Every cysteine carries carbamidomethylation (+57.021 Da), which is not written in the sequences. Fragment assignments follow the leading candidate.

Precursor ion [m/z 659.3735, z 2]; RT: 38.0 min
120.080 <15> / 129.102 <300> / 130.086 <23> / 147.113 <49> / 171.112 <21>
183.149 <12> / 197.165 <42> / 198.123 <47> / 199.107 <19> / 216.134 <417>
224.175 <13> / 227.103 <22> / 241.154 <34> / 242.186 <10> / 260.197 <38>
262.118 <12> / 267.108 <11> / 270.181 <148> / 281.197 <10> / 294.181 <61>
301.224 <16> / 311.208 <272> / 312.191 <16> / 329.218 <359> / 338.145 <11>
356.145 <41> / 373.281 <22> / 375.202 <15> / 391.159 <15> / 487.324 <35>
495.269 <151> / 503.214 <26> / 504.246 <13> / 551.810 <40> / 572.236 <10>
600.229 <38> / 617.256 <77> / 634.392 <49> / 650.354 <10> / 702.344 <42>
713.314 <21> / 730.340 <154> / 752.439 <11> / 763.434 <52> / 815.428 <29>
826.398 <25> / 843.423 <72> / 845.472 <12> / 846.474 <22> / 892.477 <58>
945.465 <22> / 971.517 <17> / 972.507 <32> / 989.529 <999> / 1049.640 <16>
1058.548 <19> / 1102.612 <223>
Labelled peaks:
147.113 y1+ +K
260.197 y2+ +L
373.281 y3+ +I
487.324 y4+ +N
634.392 y5+ +F
763.434 y6+ +E
892.477 y7+ +E
989.529 y8+ +P
495.269 y8++
1102.612 y9+ +L
551.810 y9++
216.134 b2+ +SK
329.218 b3+ +L
945.465 b8+
1058.548 b9+ +I
129.102 y1-H2O+
130.086 y1-NH3+
242.186 y2-H2O+
971.517 y8-H2O+
972.507 y8-NH3+
198.123 b2-H2O+
199.107 b2-NH3+
311.208 b3-H2O+
312.191 b3-NH3+
301.224 a3+
227.103 internal PE
262.118 internal FN
356.145 internal PEE
375.202 internal FNI
391.159 internal EFN
503.214 internal PEEF
504.246 internal EFNI
617.256 internal PEEFN
730.340 internal PEEFNI
120.080 F immonium
First choice: SKLPEEFNILK
P(correct): 0.99
Modified residues: none
Chemical formula: C61H100N14O18
Matched intensity: 85%
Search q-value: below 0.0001
Observed mass: 1316.732 Da
Order taken from the database: S1-K2

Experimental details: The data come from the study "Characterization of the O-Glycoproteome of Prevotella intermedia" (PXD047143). Material from Prevotella intermedia ATCC 25611 = DSM 20706 was analysed. The sample: strain: ATCC 25611. Cleavage enzyme: trypsin. MS/MS acquired on Orbitrap Fusion Lumos.